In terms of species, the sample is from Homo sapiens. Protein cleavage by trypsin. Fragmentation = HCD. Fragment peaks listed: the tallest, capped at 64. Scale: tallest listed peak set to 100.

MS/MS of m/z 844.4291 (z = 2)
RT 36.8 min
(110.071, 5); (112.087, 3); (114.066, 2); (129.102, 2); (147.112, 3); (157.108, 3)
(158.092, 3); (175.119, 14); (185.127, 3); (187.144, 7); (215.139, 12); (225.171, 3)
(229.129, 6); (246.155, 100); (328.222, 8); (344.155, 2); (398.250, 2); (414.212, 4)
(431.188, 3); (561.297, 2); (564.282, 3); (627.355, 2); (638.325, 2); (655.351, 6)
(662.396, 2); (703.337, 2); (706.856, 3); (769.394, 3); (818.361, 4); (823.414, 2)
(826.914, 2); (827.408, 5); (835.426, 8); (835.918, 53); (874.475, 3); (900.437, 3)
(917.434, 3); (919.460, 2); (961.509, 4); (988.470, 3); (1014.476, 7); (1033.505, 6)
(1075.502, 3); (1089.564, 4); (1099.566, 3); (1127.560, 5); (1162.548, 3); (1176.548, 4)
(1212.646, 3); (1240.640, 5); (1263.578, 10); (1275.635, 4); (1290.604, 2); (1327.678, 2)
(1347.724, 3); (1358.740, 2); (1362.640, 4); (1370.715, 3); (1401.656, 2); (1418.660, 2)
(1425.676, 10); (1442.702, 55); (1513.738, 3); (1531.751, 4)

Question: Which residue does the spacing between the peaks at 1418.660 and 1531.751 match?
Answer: With a residue mass of 113.084, leucine or isoleucine (L/I) matches the gap of 113.091.

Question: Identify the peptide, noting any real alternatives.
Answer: RLQQENMNLLSDAR
Estimated probability: 99%
Alternative assignments: none close

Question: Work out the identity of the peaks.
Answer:
m/z 175.119: y1
m/z 246.155: y2
m/z 561.297: y5
m/z 919.460: y8
m/z 1033.505: y9
m/z 1162.548: y10
m/z 1290.604: y11
m/z 1418.660: y12
m/z 1531.751: y13
m/z 398.250: b3
m/z 655.351: b5
m/z 769.394: b6
m/z 900.437: b7
m/z 1014.476: b8
m/z 1127.560: b9
m/z 564.282: b9^2
m/z 1240.640: b10
m/z 1327.678: b11
m/z 1442.702: b12
m/z 1513.738: b13
m/z 157.108: y1-18
m/z 158.092: y1-17
m/z 229.129: y2-17
m/z 344.155: y3-17
m/z 431.188: y4-17
m/z 638.325: b5-17
m/z 1425.676: b12-17
m/z 627.355: a5
m/z 1099.566: a9
m/z 1212.646: a10
m/z 835.426: parent-18^2
m/z 835.918: parent-17^2
m/z 112.087: Imm-R-17

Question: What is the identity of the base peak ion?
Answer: It is y2 at m/z 246.155: the last 2 residues (AR), charge 1+.

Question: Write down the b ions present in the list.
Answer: b3, b5, b6, b7, b8, b9, b10, b11, b12 and b13.